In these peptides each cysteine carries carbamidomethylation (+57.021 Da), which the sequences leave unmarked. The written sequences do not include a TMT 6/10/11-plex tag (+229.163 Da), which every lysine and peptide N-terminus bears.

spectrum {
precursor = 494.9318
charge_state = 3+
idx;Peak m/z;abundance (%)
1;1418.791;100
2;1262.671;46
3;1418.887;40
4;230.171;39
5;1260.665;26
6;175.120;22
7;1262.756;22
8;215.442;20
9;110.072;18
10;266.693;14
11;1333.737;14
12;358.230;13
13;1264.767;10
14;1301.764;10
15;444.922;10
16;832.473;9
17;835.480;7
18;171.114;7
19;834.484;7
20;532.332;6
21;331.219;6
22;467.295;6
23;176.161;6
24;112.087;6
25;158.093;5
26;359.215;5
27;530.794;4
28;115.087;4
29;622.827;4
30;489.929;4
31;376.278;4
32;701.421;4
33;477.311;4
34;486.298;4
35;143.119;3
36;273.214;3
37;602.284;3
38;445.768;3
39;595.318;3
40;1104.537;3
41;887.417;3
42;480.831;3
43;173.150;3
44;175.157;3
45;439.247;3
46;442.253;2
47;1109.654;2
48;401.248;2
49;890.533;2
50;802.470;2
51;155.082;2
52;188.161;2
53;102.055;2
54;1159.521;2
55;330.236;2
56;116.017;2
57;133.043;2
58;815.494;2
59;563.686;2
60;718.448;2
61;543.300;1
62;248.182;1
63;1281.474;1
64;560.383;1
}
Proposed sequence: EM[Oxidation]CVGEKR [good, 90%]
Precursor mass error: -0.0 ppm; Intensity explained: 19%; Cleavages seen: 4 of 7; Measured neutral mass: 1481.774 Da; Order not shown by the fragments: M2-V4, G5-E6
Marked peaks: 175.120 (y1), 266.693 (y2(2+)), 718.448 (y4), 359.215 (b1), 158.093 (y1-NH3), 701.421 (y4-NH3), 442.253 (b2-CH4SO), 602.284 (b3-CH4SO), 887.417 (b6-CH4SO), 102.055 (imm. E), 112.087 (imm. R-NH3), 133.043 (imm. C(cam)), 230.171 (tag ion)

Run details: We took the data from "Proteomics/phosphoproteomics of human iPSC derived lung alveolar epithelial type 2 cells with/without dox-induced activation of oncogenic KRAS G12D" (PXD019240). The material is from Homo sapiens. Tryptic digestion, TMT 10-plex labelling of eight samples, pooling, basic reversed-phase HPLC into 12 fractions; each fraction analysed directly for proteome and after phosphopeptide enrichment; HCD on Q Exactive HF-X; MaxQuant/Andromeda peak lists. Sample conditions: strain: iPSC line with NKX2-1 GFP and SFTPC tdTomato reporters; material: iPSC-derived alveolar epithelial type 2 cells; genotype: doxycycline-inducible KRAS G12D in AAVS1; extract: whole proteome; tmt mix: doxycycline vs vehicle. Digestion: trypsin. The instrument was Q Exactive HF-X. Processing: isotope clusters collapsed and converted to charge 1; other peaks left as measured.